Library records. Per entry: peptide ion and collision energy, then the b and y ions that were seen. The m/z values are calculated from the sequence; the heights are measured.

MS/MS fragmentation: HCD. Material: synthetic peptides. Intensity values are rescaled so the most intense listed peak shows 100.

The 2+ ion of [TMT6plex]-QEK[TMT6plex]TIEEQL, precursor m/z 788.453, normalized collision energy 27
260.160(4) (y2)
358.229(7) (b1)
389.203(2) (y3)
473.292(7) (b4^2+)
487.271(9) (b2)
529.834(22) (b5^2+)
594.355(42) (b6^2+)
658.877(61) (b7^2+)
722.906(100) (b8^2+)
844.529(2) (b3)
945.577(2) (b4)
1058.661(4) (b5)
1089.635(4) (y7)
1187.704(3) (b6)
1218.678(3) (y8)
1316.746(5) (b7)

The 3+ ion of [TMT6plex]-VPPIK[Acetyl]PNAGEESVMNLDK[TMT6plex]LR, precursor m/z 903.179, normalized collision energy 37
175.119(15) (y1)
288.203(3) (y2)
323.234(24) (y3^2+)
329.239(100) (b1)
403.771(2) (b5^2+)
426.291(5) (b2)
437.290(4) (y5^2+)
494.311(2) (y6^2+)
523.344(2) (b3)
544.837(4) (b8^2+)
559.831(3) (y7^2+)
636.428(14) (b4)
645.461(24) (y3)
652.882(7) (y9^2+)
717.403(6) (y10^2+)
781.924(2) (y11^2+)
806.534(27) (b5)
810.435(6) (y12^2+)
845.953(5) (y13^2+)
873.572(4) (y5)
951.501(53) (y15^2+)
987.615(7) (y6)
1036.554(13) (y16^2+)
1118.655(10) (y7)
1141.622(11) (y18^2+)
1190.149(49) (y19^2+)
1217.724(4) (y8)
1304.756(6) (y9)
1433.798(4) (y10)
1619.862(5) (y12)
1690.900(2) (y13)
1901.995(5) (y15)

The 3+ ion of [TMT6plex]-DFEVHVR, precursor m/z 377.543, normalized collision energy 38
175.119(53) (y1)
206.127(59) (y3^2+)
255.661(4) (y4^2+)
274.187(55) (y2)
345.197(100) (b1)
411.246(49) (y3)
492.266(46) (b2)
510.315(11) (y4)
621.308(31) (b3)
639.357(2) (y5)
720.377(2) (b4)

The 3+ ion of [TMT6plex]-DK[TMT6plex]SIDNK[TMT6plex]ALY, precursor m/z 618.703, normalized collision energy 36
182.081(5) (y1)
295.165(3) (y2)
345.197(20) (b1)
351.731(8) (b2^2+)
395.247(17) (b3^2+)
451.789(15) (b4^2+)
509.303(100) (b5^2+)
566.324(15) (b6^2+)
723.460(9) (y4)
744.953(16) (b7^2+)
755.456(22) (y9^2+)
780.472(6) (b8^2+)
789.487(5) (b3)
837.014(3) (b9^2+)
837.503(47) (y5)
902.571(2) (b4)
952.530(18) (y6)
1017.598(12) (b5)
1065.614(4) (y7)
1131.641(5) (b6)
1152.646(6) (y8)